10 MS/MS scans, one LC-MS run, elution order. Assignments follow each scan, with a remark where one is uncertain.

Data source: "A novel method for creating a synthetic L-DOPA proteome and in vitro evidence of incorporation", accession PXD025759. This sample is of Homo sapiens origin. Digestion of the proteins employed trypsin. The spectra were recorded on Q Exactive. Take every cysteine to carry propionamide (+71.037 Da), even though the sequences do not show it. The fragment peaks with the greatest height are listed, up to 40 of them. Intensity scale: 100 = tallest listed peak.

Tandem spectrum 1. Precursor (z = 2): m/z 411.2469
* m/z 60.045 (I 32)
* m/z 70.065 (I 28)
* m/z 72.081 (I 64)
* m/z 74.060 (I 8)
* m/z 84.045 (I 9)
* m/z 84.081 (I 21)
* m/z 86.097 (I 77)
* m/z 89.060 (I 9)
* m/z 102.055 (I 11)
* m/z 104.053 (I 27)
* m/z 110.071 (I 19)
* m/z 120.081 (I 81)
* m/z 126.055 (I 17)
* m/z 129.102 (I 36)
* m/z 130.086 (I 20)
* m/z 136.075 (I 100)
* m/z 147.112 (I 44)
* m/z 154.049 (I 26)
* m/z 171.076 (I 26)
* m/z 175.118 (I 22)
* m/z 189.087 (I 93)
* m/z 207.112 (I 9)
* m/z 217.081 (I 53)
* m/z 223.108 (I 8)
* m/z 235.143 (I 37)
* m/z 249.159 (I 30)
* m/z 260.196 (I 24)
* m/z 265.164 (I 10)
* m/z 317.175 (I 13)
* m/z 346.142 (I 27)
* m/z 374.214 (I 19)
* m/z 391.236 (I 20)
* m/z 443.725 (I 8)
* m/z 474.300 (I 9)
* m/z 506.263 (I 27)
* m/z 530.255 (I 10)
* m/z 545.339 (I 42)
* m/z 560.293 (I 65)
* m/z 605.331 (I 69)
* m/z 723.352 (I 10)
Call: unassigned

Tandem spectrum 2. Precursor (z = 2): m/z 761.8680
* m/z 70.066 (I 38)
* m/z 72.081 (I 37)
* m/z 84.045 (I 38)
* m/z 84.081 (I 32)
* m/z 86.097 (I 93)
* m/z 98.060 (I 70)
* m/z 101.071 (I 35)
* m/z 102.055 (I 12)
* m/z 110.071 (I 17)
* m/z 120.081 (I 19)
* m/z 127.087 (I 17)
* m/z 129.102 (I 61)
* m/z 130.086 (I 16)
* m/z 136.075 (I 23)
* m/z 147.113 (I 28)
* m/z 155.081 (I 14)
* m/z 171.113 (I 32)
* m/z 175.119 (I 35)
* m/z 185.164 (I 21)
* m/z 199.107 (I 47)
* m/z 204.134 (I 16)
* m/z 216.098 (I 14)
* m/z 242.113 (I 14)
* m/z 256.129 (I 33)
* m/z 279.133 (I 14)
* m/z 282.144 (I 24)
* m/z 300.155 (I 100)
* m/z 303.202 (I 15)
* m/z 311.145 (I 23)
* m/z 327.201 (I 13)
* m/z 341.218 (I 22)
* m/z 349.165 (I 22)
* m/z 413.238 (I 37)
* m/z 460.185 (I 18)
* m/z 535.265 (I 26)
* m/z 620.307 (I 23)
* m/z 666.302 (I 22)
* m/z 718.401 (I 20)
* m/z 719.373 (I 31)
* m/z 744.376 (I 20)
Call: no reliable match

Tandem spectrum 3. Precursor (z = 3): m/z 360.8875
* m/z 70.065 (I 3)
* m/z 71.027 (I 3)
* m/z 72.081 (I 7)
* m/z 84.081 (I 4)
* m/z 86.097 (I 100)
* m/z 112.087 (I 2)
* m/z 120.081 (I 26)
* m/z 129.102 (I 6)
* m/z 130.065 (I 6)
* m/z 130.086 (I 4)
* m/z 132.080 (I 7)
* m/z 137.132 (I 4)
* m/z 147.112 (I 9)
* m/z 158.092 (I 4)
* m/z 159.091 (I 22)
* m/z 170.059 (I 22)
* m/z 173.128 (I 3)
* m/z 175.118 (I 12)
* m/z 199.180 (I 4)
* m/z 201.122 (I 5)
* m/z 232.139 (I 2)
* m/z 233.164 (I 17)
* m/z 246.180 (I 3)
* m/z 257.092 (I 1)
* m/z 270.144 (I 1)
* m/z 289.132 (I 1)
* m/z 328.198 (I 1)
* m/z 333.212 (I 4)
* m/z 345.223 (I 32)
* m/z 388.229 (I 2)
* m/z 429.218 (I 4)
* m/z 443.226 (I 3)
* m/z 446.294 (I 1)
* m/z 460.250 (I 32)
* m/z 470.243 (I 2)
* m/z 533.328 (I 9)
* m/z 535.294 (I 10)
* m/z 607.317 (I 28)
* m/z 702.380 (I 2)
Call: KKYSGALSVK, probability 0.65
Fragment matches: 72.08 -> immonium V, 84.08 -> immonium K-NH3, 86.10 -> immonium L/I, 129.10 -> b2(2+), 130.09 -> y1-NH3, 147.11 -> y1, 246.18 -> y2, 333.21 -> y3, 446.29 -> y4

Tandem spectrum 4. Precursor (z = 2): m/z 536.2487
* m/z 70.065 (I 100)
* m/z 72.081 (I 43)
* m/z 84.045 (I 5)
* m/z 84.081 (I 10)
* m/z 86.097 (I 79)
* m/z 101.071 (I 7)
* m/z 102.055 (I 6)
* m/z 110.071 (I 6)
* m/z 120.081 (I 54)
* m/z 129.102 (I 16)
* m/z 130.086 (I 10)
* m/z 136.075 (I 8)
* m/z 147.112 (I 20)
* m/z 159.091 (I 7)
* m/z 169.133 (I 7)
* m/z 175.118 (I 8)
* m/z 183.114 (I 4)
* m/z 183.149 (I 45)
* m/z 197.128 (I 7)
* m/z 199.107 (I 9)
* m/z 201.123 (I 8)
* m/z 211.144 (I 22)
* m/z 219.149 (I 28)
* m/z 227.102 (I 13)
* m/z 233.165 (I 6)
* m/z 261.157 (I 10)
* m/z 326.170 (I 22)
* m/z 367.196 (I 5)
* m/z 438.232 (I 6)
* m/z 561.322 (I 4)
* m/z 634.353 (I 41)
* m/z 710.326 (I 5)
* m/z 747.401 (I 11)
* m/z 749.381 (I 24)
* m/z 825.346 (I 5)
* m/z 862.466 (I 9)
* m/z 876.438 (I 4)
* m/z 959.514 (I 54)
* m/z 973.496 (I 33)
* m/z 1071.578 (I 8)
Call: FVDGEWYR, probability 0.55
Fragment matches: 72.08 -> immonium V, 84.05 -> immonium E-H2O, 102.06 -> immonium E, 120.08 -> immonium F, 136.08 -> immonium Y, 159.09 -> immonium W, 175.12 -> y1, 219.15 -> a2, 710.33 -> y5, 825.35 -> y6
Another precursor seems to contribute: VPEWVDTVK, charge 2, m/z 536.79; its peaks: 147.11 -> y1, 197.13 -> b2, 326.17 -> b3, 561.32 -> y5, 747.40 -> y6, 973.50 -> y8

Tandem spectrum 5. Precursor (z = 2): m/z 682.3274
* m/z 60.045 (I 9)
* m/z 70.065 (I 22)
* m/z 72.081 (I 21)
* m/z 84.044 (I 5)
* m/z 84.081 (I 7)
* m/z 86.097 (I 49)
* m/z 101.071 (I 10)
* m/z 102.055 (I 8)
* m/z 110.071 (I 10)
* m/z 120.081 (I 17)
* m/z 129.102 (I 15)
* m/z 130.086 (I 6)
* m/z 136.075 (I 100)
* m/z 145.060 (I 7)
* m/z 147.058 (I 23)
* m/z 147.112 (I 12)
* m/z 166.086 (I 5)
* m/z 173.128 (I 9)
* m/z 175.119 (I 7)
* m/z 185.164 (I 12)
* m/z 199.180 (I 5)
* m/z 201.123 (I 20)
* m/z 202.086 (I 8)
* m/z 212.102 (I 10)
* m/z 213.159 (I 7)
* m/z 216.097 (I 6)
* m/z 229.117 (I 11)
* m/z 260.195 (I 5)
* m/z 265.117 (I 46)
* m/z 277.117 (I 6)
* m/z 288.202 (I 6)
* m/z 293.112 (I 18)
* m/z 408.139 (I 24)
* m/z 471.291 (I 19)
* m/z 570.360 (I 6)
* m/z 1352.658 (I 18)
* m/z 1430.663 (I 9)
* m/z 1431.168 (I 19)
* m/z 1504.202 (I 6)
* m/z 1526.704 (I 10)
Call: no peptide assigned
Some peaks fit a peptide that may have been co-isolated: YEDICPSTHNMDVPNIK, charge 3, m/z 682.98; its peaks: 147.11 -> y1, 260.20 -> y2, 293.11 -> b2, 408.14 -> b3, 471.29 -> y4, 570.36 -> y5, 1352.66 -> y12, 1526.70 -> y13

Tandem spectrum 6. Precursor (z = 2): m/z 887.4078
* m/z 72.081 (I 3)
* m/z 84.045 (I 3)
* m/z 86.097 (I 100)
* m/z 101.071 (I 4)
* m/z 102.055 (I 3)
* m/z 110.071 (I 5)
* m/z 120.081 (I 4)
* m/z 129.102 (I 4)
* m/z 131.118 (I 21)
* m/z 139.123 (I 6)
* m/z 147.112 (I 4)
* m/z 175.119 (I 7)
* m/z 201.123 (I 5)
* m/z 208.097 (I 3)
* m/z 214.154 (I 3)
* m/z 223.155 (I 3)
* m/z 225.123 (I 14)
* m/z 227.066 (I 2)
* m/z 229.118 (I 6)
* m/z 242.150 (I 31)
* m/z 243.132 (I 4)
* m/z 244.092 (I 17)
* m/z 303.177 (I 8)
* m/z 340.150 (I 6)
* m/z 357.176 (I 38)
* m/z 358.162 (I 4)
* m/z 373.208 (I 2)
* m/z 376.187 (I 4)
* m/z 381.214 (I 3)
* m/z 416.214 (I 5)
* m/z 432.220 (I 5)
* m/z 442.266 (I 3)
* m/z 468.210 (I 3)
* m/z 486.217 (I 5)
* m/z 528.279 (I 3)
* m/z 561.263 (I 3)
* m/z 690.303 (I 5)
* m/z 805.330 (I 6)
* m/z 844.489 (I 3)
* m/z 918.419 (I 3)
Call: unknown

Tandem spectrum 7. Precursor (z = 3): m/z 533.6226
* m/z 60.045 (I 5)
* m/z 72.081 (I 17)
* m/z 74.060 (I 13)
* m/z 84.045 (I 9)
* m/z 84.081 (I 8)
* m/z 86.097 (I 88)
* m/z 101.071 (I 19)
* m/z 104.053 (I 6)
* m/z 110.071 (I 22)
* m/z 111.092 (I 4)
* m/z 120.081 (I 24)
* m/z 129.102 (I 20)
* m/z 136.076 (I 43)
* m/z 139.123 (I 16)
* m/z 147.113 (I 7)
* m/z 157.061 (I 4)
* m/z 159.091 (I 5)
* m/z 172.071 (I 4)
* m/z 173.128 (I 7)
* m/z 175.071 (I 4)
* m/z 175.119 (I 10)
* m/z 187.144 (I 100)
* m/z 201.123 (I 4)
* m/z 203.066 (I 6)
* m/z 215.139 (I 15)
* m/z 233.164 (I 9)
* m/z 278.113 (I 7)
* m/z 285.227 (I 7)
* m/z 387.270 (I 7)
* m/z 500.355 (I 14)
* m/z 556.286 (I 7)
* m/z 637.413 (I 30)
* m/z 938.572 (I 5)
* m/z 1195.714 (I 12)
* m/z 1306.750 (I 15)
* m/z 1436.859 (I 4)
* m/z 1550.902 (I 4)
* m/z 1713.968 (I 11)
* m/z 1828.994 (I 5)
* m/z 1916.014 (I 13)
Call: not identified

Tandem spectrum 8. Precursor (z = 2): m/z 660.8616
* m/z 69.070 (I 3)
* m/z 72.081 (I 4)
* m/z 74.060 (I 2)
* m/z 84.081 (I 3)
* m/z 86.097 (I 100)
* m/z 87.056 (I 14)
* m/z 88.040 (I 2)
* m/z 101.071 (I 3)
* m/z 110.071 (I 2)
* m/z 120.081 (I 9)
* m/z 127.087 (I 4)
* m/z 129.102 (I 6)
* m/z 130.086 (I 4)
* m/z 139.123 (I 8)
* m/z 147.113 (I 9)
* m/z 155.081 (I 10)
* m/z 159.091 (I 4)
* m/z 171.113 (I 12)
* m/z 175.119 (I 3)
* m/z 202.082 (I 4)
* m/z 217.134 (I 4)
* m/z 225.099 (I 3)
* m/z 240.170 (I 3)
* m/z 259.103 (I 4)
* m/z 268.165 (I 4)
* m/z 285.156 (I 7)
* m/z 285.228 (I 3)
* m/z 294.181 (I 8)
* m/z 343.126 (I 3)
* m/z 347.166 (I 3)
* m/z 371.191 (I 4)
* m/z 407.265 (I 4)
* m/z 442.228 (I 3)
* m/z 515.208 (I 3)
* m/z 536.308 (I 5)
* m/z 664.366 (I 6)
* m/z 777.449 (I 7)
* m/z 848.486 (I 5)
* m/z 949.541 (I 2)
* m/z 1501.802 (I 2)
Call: GLELERSELFK, probability 0.70
Fragment matches: 84.08 -> immonium K-NH3, 86.10 -> immonium L/I, 120.08 -> immonium F, 129.10 -> y1-H2O, 130.09 -> y1-NH3, 147.11 -> y1, 171.11 -> b2, 294.18 -> y2, 407.27 -> y3, 536.31 -> y4

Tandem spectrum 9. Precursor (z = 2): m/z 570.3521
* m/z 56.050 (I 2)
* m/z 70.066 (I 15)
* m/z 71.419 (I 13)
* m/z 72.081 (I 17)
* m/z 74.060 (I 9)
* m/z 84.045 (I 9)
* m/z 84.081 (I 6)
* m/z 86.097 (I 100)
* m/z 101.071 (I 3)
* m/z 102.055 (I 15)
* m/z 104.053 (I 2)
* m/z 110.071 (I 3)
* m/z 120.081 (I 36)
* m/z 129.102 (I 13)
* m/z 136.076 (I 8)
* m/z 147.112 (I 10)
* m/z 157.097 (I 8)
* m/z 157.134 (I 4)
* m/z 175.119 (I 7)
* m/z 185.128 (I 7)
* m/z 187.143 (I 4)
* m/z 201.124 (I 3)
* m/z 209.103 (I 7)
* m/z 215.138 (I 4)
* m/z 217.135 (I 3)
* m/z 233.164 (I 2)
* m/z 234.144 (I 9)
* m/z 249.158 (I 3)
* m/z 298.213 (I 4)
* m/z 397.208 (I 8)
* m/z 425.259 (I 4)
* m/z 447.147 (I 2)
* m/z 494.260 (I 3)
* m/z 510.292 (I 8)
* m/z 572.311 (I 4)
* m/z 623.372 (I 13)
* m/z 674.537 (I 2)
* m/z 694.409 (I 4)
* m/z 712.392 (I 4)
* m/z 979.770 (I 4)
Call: no peptide assigned

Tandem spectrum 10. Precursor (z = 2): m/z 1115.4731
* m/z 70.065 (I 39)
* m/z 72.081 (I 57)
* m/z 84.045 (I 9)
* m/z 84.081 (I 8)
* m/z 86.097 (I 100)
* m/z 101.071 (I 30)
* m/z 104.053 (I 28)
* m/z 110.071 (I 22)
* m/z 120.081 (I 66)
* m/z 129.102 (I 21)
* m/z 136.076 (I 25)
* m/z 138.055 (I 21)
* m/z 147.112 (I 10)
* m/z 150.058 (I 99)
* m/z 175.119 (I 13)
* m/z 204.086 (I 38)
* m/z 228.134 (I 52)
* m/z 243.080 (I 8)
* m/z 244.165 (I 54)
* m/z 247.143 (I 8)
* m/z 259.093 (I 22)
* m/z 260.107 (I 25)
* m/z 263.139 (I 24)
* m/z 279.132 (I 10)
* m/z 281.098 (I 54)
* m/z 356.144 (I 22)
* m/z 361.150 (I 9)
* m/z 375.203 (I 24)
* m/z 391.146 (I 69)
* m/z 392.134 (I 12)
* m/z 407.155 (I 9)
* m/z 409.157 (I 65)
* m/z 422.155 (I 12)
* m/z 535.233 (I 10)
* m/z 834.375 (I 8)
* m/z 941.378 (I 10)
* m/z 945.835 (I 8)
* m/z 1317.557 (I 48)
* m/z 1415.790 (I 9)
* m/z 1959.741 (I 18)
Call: no peptide assigned